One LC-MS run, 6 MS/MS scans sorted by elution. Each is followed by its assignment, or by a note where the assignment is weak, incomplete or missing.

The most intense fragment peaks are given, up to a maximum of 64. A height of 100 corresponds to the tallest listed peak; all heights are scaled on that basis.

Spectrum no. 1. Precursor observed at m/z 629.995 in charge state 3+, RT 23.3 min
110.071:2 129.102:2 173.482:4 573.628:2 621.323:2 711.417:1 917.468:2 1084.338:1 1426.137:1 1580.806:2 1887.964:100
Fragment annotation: nothing assigned
Hits: not identified

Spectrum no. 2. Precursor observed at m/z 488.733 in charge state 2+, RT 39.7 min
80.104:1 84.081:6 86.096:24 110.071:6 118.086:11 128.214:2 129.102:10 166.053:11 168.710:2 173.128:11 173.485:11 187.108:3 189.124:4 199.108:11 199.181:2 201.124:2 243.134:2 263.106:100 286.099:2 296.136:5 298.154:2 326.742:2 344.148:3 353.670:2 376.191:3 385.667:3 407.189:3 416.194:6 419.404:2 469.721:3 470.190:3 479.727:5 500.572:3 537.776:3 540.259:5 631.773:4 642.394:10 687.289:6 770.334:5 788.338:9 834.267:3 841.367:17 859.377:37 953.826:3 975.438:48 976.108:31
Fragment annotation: y1 +V (118.09) | y2 +A (189.12) | b3 +ASH (296.14) | b5 +PF (540.26) | b6 +M[Oxidation] (687.29) | b6^2 (344.15) | b7 +T (788.34) | b8 +A (859.38) | b7-H2O (770.33) | b7-H2O^2 (385.67) | b8-H2O (841.37) | parent-H2O^2 (479.73) | immonium H (110.07)
Hits:
1. ASHPFM[Oxidation]TAV, very likely

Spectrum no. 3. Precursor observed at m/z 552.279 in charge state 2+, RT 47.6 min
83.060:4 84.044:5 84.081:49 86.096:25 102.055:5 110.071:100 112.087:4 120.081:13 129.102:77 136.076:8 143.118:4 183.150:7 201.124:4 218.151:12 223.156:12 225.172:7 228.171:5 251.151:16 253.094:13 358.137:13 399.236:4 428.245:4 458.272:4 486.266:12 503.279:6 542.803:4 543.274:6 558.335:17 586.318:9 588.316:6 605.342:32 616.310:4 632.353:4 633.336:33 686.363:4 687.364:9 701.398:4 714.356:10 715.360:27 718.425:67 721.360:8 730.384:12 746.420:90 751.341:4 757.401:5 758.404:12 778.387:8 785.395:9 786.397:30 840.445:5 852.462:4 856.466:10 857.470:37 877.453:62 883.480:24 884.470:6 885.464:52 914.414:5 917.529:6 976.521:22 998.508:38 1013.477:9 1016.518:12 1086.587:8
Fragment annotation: y3 +HDS (358.14) | b3 +RLE (399.24) | b4 +S (486.27) | b5 +F (633.34) | b6 +L (746.42) | b7 +H (883.48) | b8 +D (998.51) | b5-NH3 (616.31) | a4 (458.27) | a5 (605.34) | a6 (718.43) | parent-H2O^2 (543.27) | immonium E-H2O (84.04) | immonium L/I (86.10) | immonium E (102.06) | immonium H (110.07) | immonium R-NH3 (112.09) | immonium F (120.08)
Hits:
1. RLESFLHDS, very likely

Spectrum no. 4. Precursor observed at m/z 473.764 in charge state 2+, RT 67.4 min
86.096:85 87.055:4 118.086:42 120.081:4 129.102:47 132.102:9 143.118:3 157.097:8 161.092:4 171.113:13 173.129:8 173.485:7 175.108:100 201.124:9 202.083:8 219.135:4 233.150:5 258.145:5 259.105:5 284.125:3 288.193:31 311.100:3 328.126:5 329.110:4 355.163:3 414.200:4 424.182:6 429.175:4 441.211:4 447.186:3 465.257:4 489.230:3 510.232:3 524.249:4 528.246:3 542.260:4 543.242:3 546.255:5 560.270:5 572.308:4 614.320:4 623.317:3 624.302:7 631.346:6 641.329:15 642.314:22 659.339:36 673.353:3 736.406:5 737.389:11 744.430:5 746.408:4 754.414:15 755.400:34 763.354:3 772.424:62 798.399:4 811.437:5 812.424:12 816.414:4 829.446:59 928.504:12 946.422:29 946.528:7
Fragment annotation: y1 +V (118.09) | y2 +G (175.11) | y3 +L (288.19) | y8 (746.41) | b2 +VT (201.12) | b5 +SNS (489.23) | b6 +G (546.26) | b7 +I (659.34) | b8 +L (772.42) | b9 +G (829.45) | y2-H2O (157.10) | b6-H2O (528.25) | b7-H2O (641.33) | b7-NH3 (642.31) | b8-H2O (754.41) | b8-NH3 (755.40) | b9-H2O (811.44) | b9-NH3 (812.42) | a2 (173.13) | a7 (631.35) | a8 (744.43) | parent-NH3^2 (465.26) | parent (946.53) | internal GI-CO (143.12) | internal GI (171.11) | internal SN (202.08) | internal SGI (258.15) | internal NSG (259.11) | immonium L/I (86.10) | immonium N (87.06)
Hits:
1. VTSNSGILGV, very likely

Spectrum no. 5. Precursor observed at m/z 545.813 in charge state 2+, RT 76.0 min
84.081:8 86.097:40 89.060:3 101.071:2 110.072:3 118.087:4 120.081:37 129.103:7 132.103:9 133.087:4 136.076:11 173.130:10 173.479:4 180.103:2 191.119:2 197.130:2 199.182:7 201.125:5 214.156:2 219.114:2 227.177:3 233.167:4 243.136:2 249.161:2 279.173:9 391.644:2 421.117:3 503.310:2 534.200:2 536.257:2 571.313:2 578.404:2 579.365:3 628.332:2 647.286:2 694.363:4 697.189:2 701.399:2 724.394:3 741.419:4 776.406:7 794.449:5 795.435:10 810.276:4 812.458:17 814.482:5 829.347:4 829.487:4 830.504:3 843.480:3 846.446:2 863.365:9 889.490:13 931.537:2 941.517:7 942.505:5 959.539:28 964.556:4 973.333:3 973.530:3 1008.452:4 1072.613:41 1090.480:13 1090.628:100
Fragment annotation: y1 +L (132.10) | y2 +F (279.17) | b5 (628.33) | b6 +I (741.42) | b7 +A (812.46) | b6-NH3 (724.39) | b7-H2O (794.45) | b7-NH3 (795.44) | b8-H2O (941.52) | b8-NH3 (942.51) | a1 (101.07) | a2 (214.16) | parent (1090.63) | immonium K-NH3 (84.08) | immonium L/I (86.10) | immonium F (120.08)
Hits:
1. QLKEEIAFL, very likely

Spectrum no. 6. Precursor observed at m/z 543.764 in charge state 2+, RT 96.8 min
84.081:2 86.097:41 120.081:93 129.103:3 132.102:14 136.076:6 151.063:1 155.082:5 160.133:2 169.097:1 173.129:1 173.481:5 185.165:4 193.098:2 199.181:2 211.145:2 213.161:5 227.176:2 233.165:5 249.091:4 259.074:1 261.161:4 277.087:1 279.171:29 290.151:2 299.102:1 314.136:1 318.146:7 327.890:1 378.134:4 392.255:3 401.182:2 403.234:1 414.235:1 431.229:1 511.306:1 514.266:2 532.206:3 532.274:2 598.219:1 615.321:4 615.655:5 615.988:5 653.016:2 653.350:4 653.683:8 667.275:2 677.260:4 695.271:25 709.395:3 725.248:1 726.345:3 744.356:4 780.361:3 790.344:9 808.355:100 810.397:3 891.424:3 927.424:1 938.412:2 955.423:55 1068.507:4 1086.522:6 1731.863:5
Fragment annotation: y1 +L (132.10) | y2 +F (279.17) | y3 +L (392.26) | y6 +PGY (709.40) | b2 +TM[Oxidation] (249.09) | b3 +E (378.13) | b5 +PG (532.21) | b6 +Y (695.27) | b7 +L (808.36) | b8 +F (955.42) | y2-H2O (261.16) | b3-CH4SO (314.14) | b6-H2O (677.26) | b7-CH4SO (744.36) | b7-H2O (790.34) | b8-CH4SO (891.42) | a6 (667.28) | a7 (780.36) | a8 (927.42) | parent (1086.52) | internal PG (155.08) | internal M[Oxidation]E-H2O (259.07) | internal M[Oxidation]E (277.09) | internal PGY (318.15) | internal PGYL (431.23) | immonium L/I (86.10) | immonium F (120.08) | immonium Y (136.08)
Hits:
1. TM[Oxidation]EPGYLFL, very likely

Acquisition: Source species: Homo sapiens. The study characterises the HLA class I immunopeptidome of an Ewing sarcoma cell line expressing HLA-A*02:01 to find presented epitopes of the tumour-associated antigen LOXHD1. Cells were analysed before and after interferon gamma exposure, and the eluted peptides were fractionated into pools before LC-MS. Protease digestion: not performed. Acquired on Orbitrap Fusion.